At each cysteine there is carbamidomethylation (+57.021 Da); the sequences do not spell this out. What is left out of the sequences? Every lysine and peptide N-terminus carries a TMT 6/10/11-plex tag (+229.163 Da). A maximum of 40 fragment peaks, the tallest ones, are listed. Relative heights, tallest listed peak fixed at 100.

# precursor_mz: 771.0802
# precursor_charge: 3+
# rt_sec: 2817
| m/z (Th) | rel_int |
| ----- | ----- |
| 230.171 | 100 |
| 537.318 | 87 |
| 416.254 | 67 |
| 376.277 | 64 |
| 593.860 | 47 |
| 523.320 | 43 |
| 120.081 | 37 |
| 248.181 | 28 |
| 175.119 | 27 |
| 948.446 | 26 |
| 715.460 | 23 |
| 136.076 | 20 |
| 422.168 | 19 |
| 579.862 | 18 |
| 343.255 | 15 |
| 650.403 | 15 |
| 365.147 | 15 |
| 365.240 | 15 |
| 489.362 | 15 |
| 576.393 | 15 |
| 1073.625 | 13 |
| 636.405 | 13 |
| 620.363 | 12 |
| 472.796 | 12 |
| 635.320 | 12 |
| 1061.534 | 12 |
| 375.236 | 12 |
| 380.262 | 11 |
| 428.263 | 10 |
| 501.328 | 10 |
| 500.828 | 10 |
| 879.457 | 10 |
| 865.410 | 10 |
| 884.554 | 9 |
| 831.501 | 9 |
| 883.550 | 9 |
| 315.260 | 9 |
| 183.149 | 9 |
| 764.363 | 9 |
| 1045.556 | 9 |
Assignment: KEDLELIM(+15.99)TEMEISR - 0.99
Chemical formula: C93[13C]8H173N21[15N]2O33S2
Share of listed intensity explained: 51%
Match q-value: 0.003
Protein match: Huntingtin interacting protein K (Hypk, A0ABK0LRE4)
Residues: 92-106
Protein's organism: Rattus norvegicus
Precursor neutral mass: 2310.219 Da
Order not shown by the fragments: K1-D3, M11-E12, I13-S14
Peak identities: 175.119 y(1) +R, 375.236 y(3) +IS, 635.320 y(5) +ME, 764.363 y(6) +E, 865.410 y(7) +T, 831.501 b(3) +KED, 416.254 b(3)^2, 472.796 b(4)^2 +L, 1073.625 b(5) +E, 537.318 b(5)^2, 593.860 b(6)^2 +L, 650.403 b(7)^2 +I, 948.446 y(8)-CH4SO, 1061.534 y(9)-CH4SO, 230.171 whole tag

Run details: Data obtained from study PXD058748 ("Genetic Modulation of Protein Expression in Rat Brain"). Organism(s): Rattus norvegicus. The sample: material: whole brain. Cleaved with trypsin. Instrument and fragmentation method: Orbitrap Fusion, HCD.